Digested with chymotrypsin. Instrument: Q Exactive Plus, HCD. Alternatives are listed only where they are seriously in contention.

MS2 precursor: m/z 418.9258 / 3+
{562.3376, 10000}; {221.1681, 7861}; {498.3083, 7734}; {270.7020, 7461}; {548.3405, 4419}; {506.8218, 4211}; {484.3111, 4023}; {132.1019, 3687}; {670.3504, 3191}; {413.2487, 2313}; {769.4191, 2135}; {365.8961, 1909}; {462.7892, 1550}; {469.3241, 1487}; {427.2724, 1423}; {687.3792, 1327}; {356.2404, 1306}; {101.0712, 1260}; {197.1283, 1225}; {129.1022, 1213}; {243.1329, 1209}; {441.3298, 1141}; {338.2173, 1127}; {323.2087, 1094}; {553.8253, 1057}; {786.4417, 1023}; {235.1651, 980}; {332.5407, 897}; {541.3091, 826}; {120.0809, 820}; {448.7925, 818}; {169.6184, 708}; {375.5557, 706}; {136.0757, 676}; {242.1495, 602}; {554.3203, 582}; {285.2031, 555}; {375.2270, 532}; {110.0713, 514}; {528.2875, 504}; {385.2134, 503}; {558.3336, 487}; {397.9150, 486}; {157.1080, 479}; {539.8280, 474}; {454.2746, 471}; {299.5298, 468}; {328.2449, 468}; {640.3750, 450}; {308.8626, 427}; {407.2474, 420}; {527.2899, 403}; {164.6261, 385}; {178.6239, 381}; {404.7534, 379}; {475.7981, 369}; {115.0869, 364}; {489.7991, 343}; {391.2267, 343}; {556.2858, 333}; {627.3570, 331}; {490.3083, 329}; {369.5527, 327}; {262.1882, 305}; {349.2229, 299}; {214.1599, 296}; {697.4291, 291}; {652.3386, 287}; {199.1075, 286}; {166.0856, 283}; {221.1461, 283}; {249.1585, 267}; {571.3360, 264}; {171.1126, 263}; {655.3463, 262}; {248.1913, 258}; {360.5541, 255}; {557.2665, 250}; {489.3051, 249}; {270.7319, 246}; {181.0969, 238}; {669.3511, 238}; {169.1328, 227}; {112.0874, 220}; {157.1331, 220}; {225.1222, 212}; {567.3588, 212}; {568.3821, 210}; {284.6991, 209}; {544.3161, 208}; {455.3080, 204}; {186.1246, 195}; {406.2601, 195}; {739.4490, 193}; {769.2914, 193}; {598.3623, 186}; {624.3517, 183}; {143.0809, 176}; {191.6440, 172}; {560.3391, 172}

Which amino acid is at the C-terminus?
L/I (leucine or isoleucine).

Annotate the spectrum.
132.1019,y1
558.3336,y5
687.3792,y6
786.4417,y7
285.2031,b2
356.2404,b3
178.6239,b3(2+)
469.3241,b4
235.1651,b4(2+)
284.6991,b5(2+)
697.4291,b6
349.2229,b6(2+)
427.2724,b7(2+)
462.7892,b8(2+)
498.3083,b9(2+)
562.3376,b10(2+)
242.1495,y2-H2O
243.1329,y2-NH3
385.2134,y4-NH3
541.3091,y5-NH3
670.3504,y6-NH3
769.4191,y7-NH3
169.6184,b3-H2O(2+)
454.2746,b8-NH3(2+)
489.3051,b9-H2O(2+)
489.7991,b9-NH3(2+)
553.8253,b10-NH3(2+)
328.2449,a3
441.3298,a4
413.2487,prec-NH3(3+)
115.0869,int(AA-CO)
143.0809,int(AA)
101.0712,Q immonium
112.0874,R-NH3 immonium

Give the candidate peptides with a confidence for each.
1. RKAIVERAAQL (confidence 99%)

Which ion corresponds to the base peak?
The ion b10(2+) accounts for m/z 562.3376: the first 10 residues (RKAIVERAAQ), charge 2+.